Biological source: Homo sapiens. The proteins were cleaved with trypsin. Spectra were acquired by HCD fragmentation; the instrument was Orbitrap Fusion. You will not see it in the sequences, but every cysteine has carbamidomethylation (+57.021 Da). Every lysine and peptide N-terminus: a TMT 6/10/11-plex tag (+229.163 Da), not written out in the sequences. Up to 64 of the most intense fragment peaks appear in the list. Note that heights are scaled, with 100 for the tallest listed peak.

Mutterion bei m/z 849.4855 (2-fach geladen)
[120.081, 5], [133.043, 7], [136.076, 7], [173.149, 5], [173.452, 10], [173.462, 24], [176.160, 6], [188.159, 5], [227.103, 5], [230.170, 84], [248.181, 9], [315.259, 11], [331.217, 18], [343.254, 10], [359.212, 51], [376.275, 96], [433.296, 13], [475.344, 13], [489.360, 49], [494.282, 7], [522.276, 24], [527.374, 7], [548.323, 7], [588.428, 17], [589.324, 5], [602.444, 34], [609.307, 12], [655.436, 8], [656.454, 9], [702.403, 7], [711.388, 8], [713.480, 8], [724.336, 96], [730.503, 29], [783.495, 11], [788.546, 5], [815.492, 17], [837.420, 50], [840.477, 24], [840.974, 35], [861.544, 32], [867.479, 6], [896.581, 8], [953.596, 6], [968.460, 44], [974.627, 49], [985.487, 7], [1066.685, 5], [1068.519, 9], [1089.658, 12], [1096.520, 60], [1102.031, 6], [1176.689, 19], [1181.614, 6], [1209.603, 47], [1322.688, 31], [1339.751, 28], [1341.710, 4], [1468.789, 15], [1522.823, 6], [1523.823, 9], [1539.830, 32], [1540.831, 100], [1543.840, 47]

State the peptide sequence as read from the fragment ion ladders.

The precursor at m/z 849.4855, charge 2+, has a neutral mass of 1696.956 Da.

In the y series, reading runs from the C-terminus and begins at water plus a proton (19.018):
y1 376.275: +357.257 = K(+229.16)
y2 489.360: +113.085 = L/I
y3 602.444: +113.084 = L/I
y4 730.503: +128.059 = Q
y5 861.544: +131.041 = M
y6 974.627: +113.083 = L/I
y7 1089.658: +115.031 = D
y8 1176.689: +87.031 = S
y9 1339.751: +163.062 = Y
Whole peptide (MH+) minus the last y ion: 358.21 = E with the terminal +229.16

b-ion series, N-terminus onward, starting at 1.007 (a proton):
b1 359.212: +358.205 = E with the terminal +229.16
b2 522.276: +163.064 = Y
b3 609.307: +87.031 = S
b4 724.336: +115.029 = D
b5 837.420: +113.084 = L/I
b6 968.460: +131.040 = M
b7 1096.520: +128.060 = Q
b8 1209.603: +113.083 = L/I
b9 1322.688: +113.085 = L/I
Gap between the last b ion and the whole peptide (MH+, less water): 357.27 = K(+229.16)

Matched to EYSDLMQLLK, 1696.948 Da calc. Telling L from I takes more than these masses.

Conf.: 99%
Annotated peaks: 376.275: y(1), 489.360: y(2), 602.444: y(3), 730.503: y(4), 861.544: y(5), 974.627: y(6), 1089.658: y(7), 1176.689: y(8), 1339.751: y(9), 359.212: b(1), 522.276: b(2), 609.307: b(3), 724.336: b(4), 837.420: b(5), 968.460: b(6), 1096.520: b(7), 1209.603: b(8), 1322.688: b(9), 713.480: y(4)-NH3, 331.217: a(1), 494.282: a(2), 1068.519: a(7), 1181.614: a(8), 840.477: precursor-H2O^2, 840.974: precursor-NH3^2, 136.076: imm(Y), 230.170: tag ion